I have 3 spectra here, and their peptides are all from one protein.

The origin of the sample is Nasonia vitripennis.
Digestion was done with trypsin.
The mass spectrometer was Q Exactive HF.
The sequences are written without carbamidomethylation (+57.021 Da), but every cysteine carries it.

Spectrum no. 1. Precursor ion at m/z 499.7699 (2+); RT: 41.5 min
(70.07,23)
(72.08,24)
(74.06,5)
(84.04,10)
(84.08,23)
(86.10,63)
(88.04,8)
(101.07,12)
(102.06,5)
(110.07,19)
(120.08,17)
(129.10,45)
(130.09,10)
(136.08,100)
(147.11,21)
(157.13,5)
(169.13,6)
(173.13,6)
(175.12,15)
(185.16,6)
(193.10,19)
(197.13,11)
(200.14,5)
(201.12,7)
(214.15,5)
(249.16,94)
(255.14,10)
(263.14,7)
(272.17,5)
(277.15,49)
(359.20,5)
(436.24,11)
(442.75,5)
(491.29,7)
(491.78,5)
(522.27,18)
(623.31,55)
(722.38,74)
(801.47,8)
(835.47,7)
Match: YLVTYSPR
Conf.: 0.99
Fragment matches:
(70.07,23) "immonium P"
(72.08,24) "immonium V"
(74.06,5) "immonium T"
(84.04,10) "?"
(84.08,23) "?"
(86.10,63) "immonium L/I"
(88.04,8) "?"
(101.07,12) "?"
(102.06,5) "?"
(110.07,19) "?"
(120.08,17) "?"
(129.10,45) "?"
(130.09,10) "?"
(136.08,100) "immonium Y"
(147.11,21) "?"
(157.13,5) "?"
(169.13,6) "?"
(173.13,6) "int(VT-CO)"
(175.12,15) "y1"
(185.16,6) "?"
(193.10,19) "?"
(197.13,11) "?"
(200.14,5) "?"
(201.12,7) "int(VT)"
(214.15,5) "?"
(249.16,94) "a2"
(255.14,10) "y2-NH3"
(263.14,7) "?"
(272.17,5) "y2"
(277.15,49) "b2"
(359.20,5) "y3"
(436.24,11) "?"
(442.75,5) "?"
(491.29,7) "?"
(491.78,5) "?"
(522.27,18) "y4"
(623.31,55) "y5"
(722.38,74) "y6"
(801.47,8) "?"
(835.47,7) "y7"

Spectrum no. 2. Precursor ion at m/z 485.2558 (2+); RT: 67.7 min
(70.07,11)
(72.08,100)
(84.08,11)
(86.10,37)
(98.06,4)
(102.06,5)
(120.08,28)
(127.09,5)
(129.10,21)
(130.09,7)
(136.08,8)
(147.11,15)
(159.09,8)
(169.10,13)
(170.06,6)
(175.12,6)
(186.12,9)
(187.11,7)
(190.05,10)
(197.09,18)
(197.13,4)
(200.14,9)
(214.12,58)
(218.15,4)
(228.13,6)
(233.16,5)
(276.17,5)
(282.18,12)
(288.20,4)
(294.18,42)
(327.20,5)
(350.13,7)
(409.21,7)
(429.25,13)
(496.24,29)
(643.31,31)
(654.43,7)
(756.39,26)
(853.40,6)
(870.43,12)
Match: VNLFSDFK
Conf.: 0.99
Fragment matches:
(70.07,11) "?"
(72.08,100) "immonium V"
(84.08,11) "immonium K-NH3"
(86.10,37) "immonium L/I"
(98.06,4) "?"
(102.06,5) "?"
(120.08,28) "immonium F"
(127.09,5) "?"
(129.10,21) "y1-H2O"
(130.09,7) "y1-NH3"
(136.08,8) "?"
(147.11,15) "y1"
(159.09,8) "?"
(169.10,13) "?"
(170.06,6) "?"
(175.12,6) "?"
(186.12,9) "a2"
(187.11,7) "?"
(190.05,10) "?"
(197.09,18) "b2-NH3"
(197.13,4) "?"
(200.14,9) "int(NL-CO)"
(214.12,58) "b2"
(218.15,4) "?"
(228.13,6) "int(NL)"
(233.16,5) "?"
(276.17,5) "y2-H2O"
(282.18,12) "?"
(288.20,4) "?"
(294.18,42) "y2"
(327.20,5) "b3"
(350.13,7) "int(FSD)"
(409.21,7) "y3"
(429.25,13) "?"
(496.24,29) "y4"
(643.31,31) "y5"
(654.43,7) "?"
(756.39,26) "y6"
(853.40,6) "y7-NH3"
(870.43,12) "y7"

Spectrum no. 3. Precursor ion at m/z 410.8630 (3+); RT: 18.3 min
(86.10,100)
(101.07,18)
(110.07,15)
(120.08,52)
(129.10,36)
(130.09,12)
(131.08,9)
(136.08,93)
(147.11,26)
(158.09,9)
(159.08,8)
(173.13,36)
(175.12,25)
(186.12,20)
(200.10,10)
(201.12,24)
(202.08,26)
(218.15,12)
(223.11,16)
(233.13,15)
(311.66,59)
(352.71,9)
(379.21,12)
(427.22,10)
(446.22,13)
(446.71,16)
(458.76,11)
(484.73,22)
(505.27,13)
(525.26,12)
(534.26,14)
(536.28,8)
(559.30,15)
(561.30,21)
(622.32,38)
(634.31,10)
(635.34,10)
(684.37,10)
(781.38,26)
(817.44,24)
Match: YSAQFESKDR
Conf.: 0.99
Fragment matches:
(86.10,100) "?"
(101.07,18) "immonium Q"
(110.07,15) "?"
(120.08,52) "immonium F"
(129.10,36) "?"
(130.09,12) "?"
(131.08,9) "?"
(136.08,93) "immonium Y"
(147.11,26) "?"
(158.09,9) "y1-NH3"
(159.08,8) "?"
(173.13,36) "?"
(175.12,25) "y1"
(186.12,20) "?"
(200.10,10) "?"
(201.12,24) "?"
(202.08,26) "?"
(218.15,12) "?"
(223.11,16) "a2"
(233.13,15) "?"
(311.66,59) "?"
(352.71,9) "?"
(379.21,12) "?"
(427.22,10) "?"
(446.22,13) "y7-H2O++"
(446.71,16) "y7-NH3++"
(458.76,11) "?"
(484.73,22) "?"
(505.27,13) "y4"
(525.26,12) "?"
(534.26,14) "y9++"
(536.28,8) "?"
(559.30,15) "?"
(561.30,21) "?"
(622.32,38) "?"
(634.31,10) "y5"
(635.34,10) "?"
(684.37,10) "?"
(781.38,26) "y6"
(817.44,24) "?"

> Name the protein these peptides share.
Eukaryotic translation initiation factor 3 subunit B (A0A7M7GFP2).

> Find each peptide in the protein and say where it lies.
VNLFSDFK (136-143), YLVTYSPR (263-270), YSAQFESKDR (620-629).

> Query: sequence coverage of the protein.
26 of 704 amino acid residues (4%).